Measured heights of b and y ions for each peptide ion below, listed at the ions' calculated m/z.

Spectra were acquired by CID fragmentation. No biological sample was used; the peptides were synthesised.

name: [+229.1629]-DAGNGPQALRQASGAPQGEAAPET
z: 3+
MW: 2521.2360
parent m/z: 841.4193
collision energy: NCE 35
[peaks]
- 345.197: 1 (b1)
- 346.161: 9 (y3)
- 417.198: 2 (y4)
- 605.331: 2 (b10++)
- 669.360: 2 (b11++)
- 674.299: 1 (y7)
- 704.878: 6 (b12++)
- 748.394: 5 (b13++)
- 776.905: 6 (b14++)
- 791.895: 1 (y16++)
- 802.358: 5 (y8)
- 812.424: 38 (b15++)
- 899.411: 13 (y9)
- 924.979: 4 (b17++)
- 970.448: 2 (y10)
- 1018.011: 10 (b19++)
- 1027.469: 3 (y11)
- 1053.553: 18 (b9)
- 1089.048: 100 (b21++)
- 1114.501: 2 (y12)

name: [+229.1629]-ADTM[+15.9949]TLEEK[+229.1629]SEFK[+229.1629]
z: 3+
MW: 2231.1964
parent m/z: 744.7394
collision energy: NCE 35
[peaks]
- 416.234: 100 (b2)
- 523.344: 50 (y2)
- 548.842: 100 (y5++)
- 613.363: 100 (y6++)
- 855.437: 50 (b11++)
- 908.992: 50 (y11++)
- 1007.492: 100 (b7)

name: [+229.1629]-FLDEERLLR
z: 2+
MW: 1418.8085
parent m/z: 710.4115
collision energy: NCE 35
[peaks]
- 288.203: 2 (y2)
- 343.719: 2 (y5++)
- 377.239: 13 (b1)
- 401.287: 13 (y3)
- 408.240: 4 (y6++)
- 490.323: 11 (b2)
- 510.272: 7 (b6++)
- 557.388: 19 (y4)
- 566.814: 6 (b7++)
- 605.350: 100 (b3)
- 623.356: 37 (b8++)
- 686.431: 20 (y5)
- 734.392: 24 (b4)
- 815.473: 56 (y6)
- 863.435: 26 (b5)
- 930.500: 7 (y7)
- 1019.536: 4 (b6)
- 1043.584: 6 (y8)
- 1132.620: 2 (b7)
- 1245.704: 20 (b8)

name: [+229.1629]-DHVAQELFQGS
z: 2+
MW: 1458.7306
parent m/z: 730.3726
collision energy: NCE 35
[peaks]
- 291.130: 6 (y3)
- 345.197: 7 (b1)
- 390.714: 8 (b5++)
- 438.198: 8 (y4)
- 455.235: 35 (b6++)
- 482.256: 8 (b2)
- 511.777: 54 (b7++)
- 551.282: 4 (y5)
- 558.278: 1 (y10++)
- 581.324: 18 (b3)
- 585.311: 49 (b8++)
- 649.341: 100 (b9++)
- 652.362: 23 (b4)
- 677.851: 77 (b10++)
- 680.325: 4 (y6)
- 780.420: 16 (b5)
- 808.384: 4 (y7)
- 879.421: 4 (y8)
- 909.463: 22 (b6)
- 978.489: 1 (y9)
- 1022.547: 43 (b7)
- 1115.548: 2 (y10)
- 1169.615: 31 (b8)

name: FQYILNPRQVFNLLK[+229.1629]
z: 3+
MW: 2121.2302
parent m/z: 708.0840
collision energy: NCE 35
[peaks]
- 276.134: 10 (b2)
- 301.726: 3 (y3++)
- 376.276: 20 (y1)
- 432.281: 1 (y5++)
- 439.198: 8 (b3)
- 489.360: 28 (y2)
- 552.282: 6 (b4)
- 580.814: 2 (b9++)
- 602.444: 9 (y3)
- 623.895: 3 (y8++)
- 630.348: 6 (b10++)
- 665.366: 10 (b5)
- 672.422: 38 (y9++)
- 716.487: 7 (y4)
- 729.443: 44 (y10++)
- 760.904: 6 (b12++)
- 779.409: 4 (b6)
- 785.985: 26 (y11++)
- 817.446: 28 (b13++)
- 842.527: 27 (y12++)
- 863.555: 5 (y5)
- 873.988: 10 (b14++)
- 876.461: 1 (b7)
- 924.059: 100 (y13++)
- 962.624: 1 (y6)
- 988.088: 1 (y14++)
- 1259.690: 2 (b10)

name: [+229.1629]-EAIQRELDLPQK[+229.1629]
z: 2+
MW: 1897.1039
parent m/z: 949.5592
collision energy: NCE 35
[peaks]
- 359.213: 1 (b1)
- 376.276: 8 (y1)
- 504.334: 3 (y2)
- 543.334: 2 (b3)
- 592.827: 1 (b8++)
- 601.387: 21 (y3)
- 671.393: 1 (b4)
- 714.471: 87 (y4)
- 761.925: 1 (b11++)
- 770.456: 22 (y11++)
- 827.494: 3 (b5)
- 829.498: 3 (y5)
- 956.536: 2 (b6)
- 1069.620: 3 (b7)
- 1071.625: 2 (y7)
- 1184.647: 100 (b8)
- 1227.726: 1 (y8)
- 1297.731: 17 (b9)
- 1522.843: 4 (b11)
- 1539.906: 1 (y11)

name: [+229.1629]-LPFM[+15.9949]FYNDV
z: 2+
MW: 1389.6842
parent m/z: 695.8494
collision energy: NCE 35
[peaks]
- 233.113: 6 (y2)
- 343.254: 55 (b1)
- 347.156: 18 (y3)
- 510.219: 21 (y4)
- 587.375: 39 (b3)
- 657.288: 27 (y5)
- 734.411: 67 (b4)
- 804.323: 15 (y6)
- 881.479: 100 (b5)
- 1044.543: 61 (b6)
- 1048.444: 39 (y8)
- 1158.586: 24 (b7)
- 1273.612: 12 (b8)

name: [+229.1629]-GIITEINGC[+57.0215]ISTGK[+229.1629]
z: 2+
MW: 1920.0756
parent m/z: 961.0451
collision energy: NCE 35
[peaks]
- 287.192: 14 (b1)
- 376.276: 18 (y1)
- 400.276: 51 (b2)
- 433.297: 24 (y2)
- 476.260: 1 (y7++)
- 513.360: 45 (b3)
- 533.282: 2 (y8++)
- 534.345: 19 (y3)
- 589.824: 1 (y9++)
- 614.407: 28 (b4)
- 621.377: 56 (y4)
- 734.461: 26 (y5)
- 743.450: 100 (b5)
- 761.411: 2 (y12++)
- 817.953: 2 (y13++)
- 856.534: 58 (b6)
- 894.492: 15 (y6)
- 951.513: 40 (y7)
- 970.577: 22 (b7)
- 1027.599: 14 (b8)
- 1065.556: 82 (y8)
- 1178.640: 62 (y9)
- 1187.629: 25 (b9)
- 1300.713: 22 (b10)
- 1307.683: 29 (y10)
- 1387.745: 10 (b11)
- 1408.730: 61 (y11)
- 1488.793: 4 (b12)
- 1521.814: 31 (y12)
- 1545.814: 6 (b13)
- 1634.898: 4 (y13)

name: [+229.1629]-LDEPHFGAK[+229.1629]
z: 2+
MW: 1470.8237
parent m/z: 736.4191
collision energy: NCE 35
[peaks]
- 343.254: 10 (b1)
- 376.276: 18 (y1)
- 394.734: 2 (y5++)
- 443.261: 3 (y6++)
- 447.313: 8 (y2)
- 458.281: 89 (b2)
- 504.334: 38 (y3)
- 513.266: 1 (b7++)
- 565.296: 3 (y8++)
- 587.324: 81 (b3)
- 651.403: 30 (y4)
- 684.377: 3 (b4)
- 788.462: 21 (y5)
- 821.435: 18 (b5)
- 885.514: 100 (y6)
- 968.504: 16 (b6)
- 1014.557: 35 (y7)
- 1025.525: 7 (b7)
- 1096.562: 12 (b8)
- 1129.584: 16 (y8)

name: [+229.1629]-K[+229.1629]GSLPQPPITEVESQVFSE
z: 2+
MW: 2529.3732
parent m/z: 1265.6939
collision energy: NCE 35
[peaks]
- 587.428: 7 (b1)
- 609.288: 1 (y5)
- 644.450: 2 (b2)
- 688.937: 6 (b9++)
- 731.482: 8 (b3)
- 739.461: 4 (b10++)
- 803.982: 15 (b11++)
- 844.566: 35 (b4)
- 853.516: 15 (b12++)
- 918.038: 26 (b13++)
- 941.618: 2 (b5)
- 961.554: 10 (b14++)
- 1025.583: 42 (b15++)
- 1053.474: 4 (y9)
- 1069.677: 100 (b6)
- 1075.117: 53 (b16++)
- 1148.651: 26 (b17++)
- 1166.730: 3 (b7)
- 1192.167: 8 (b18++)
- 1364.658: 1 (y12)
- 1376.867: 13 (b9)
- 1461.711: 37 (y13)
- 1477.914: 5 (b10)
- 1606.957: 7 (b11)
- 1686.822: 11 (y15)
- 1706.025: 6 (b12)
- 1799.906: 1 (y16)
- 1835.068: 5 (b13)
- 1922.100: 2 (b14)

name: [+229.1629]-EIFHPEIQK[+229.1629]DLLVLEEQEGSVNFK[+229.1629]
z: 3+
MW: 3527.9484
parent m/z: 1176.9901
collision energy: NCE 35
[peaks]
- 359.213: 13 (b1)
- 376.276: 16 (y1)
- 472.297: 19 (b2)
- 523.344: 13 (y2)
- 619.365: 23 (b3)
- 637.387: 19 (y3)
- 736.456: 13 (y4)
- 756.424: 35 (b4)
- 804.428: 10 (y12++)
- 823.488: 13 (y5)
- 848.477: 71 (b10++)
- 853.477: 3 (b5)
- 880.509: 45 (y6)
- 905.019: 32 (b11++)
- 917.512: 10 (y14++)
- 961.561: 65 (b12++)
- 975.025: 13 (y15++)
- 982.520: 19 (b6)
- 1009.552: 32 (y7)
- 1011.095: 58 (b13++)
- 1067.637: 45 (b14++)
- 1095.604: 16 (b7)
- 1132.159: 100 (b15++)
- 1137.610: 45 (y8)
- 1153.654: 32 (y16++)
- 1196.680: 32 (b16++)
- 1217.683: 10 (y17++)
- 1223.662: 6 (b8)
- 1260.709: 48 (b17++)
- 1266.653: 39 (y9)
- 1274.225: 10 (y18++)
- 1325.231: 71 (b18++)
- 1338.747: 19 (y19++)
- 1353.741: 19 (b19++)
- 1387.273: 35 (y20++)
- 1395.695: 29 (y10)
- 1397.257: 23 (b20++)
- 1446.792: 45 (b21++)
- 1455.802: 23 (y21++)
- 1503.813: 32 (b22++)
- 1508.779: 52 (y11)
- 1529.337: 29 (y22++)
- 1577.347: 26 (b23++)
- 1585.879: 13 (y23++)
- 1607.848: 23 (y12)
- 1695.947: 10 (b10)
- 1720.932: 6 (y13)
- 1809.031: 6 (b11)
- 1834.016: 26 (y14)